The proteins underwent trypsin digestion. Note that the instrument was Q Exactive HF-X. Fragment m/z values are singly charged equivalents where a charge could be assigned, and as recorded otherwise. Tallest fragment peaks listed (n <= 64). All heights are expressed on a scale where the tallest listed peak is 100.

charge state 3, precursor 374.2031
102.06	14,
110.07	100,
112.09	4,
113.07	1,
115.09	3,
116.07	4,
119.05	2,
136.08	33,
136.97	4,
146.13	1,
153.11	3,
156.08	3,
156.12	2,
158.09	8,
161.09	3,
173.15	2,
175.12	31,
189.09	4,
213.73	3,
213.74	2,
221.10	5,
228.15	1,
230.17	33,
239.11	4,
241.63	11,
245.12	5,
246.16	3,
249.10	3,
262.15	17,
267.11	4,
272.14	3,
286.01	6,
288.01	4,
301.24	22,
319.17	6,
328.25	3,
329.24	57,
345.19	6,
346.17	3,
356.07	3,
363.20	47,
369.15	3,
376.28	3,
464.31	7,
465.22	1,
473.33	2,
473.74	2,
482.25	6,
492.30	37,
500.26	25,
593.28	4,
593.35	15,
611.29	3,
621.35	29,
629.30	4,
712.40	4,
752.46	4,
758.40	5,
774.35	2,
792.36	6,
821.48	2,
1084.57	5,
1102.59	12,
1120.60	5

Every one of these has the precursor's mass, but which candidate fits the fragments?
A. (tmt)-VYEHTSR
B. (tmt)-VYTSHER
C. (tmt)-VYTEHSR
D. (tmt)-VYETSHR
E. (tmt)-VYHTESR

A = (tmt)-VYEHTSR.

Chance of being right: 0.99
Peaks accounted for:
102.06 → immonium E
110.07 → immonium H
112.09 → immonium R-NH3
136.08 → immonium Y
158.09 → y1-NH3
161.09 → internal TS-CO
175.12 → y1
189.09 → internal TS
221.10 → internal HT-H2O
230.17 → intact tag
239.11 → internal HT
241.63 → y4-H2O 2+
245.12 → y2-NH3
249.10 → internal EH-H2O
262.15 → y2
267.11 → internal EH
301.24 → a1
329.24 → b1
345.19 → y3-H2O
346.17 → y3-NH3
363.20 → y3
464.31 → a2
473.74 → b6 2+
482.25 → y4-H2O
492.30 → b2
500.26 → y4
593.35 → a3
611.29 → y5-H2O
621.35 → b3
629.30 → y5
758.40 → b4
774.35 → y6-H2O
792.36 → y6
1120.60 → parent